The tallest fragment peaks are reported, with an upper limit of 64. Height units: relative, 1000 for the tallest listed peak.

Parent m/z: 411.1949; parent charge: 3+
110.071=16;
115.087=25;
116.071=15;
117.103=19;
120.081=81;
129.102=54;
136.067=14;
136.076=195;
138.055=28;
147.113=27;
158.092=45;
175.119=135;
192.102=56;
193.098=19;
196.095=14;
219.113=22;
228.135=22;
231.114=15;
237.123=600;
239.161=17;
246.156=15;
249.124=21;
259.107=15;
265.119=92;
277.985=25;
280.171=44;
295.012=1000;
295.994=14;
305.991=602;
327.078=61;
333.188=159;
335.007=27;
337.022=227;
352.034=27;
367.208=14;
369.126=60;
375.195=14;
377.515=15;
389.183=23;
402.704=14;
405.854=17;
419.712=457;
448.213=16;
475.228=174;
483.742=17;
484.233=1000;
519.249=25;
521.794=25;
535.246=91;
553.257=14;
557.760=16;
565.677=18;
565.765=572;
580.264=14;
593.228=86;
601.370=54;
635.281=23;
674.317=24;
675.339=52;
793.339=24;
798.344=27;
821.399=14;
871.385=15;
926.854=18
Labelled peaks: 175.119 = y1 +R | 246.156 = y2 +A | 333.188 = y3 +S | 448.213 = y4 +D | 535.246 = y5 +S | 419.712 = y7++ +FR | 484.233 = y8++ +E | 565.765 = y9++ +Y | 377.515 = y9+++ | 265.119 = b2 +TY | 158.092 = y1-NH3 | 674.317 = y6-NH3 | 475.228 = y8-H2O++ | 237.123 = a2 | 120.081 = immonium F | 136.076 = immonium Y
Plausible peptides:
#1 TYEFRSDSAR (99%)
Modifications: none
Mass error: -0.0 ppm
Protein: Chromobox protein homolog 8 (CBX8, Q9HC52)
Observed mass: 1230.563 Da
Order taken from the database: F4-R5

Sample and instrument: In terms of species, the sample is from Homo sapiens. Digestion protease: trypsin. The method of fragmentation was HCD.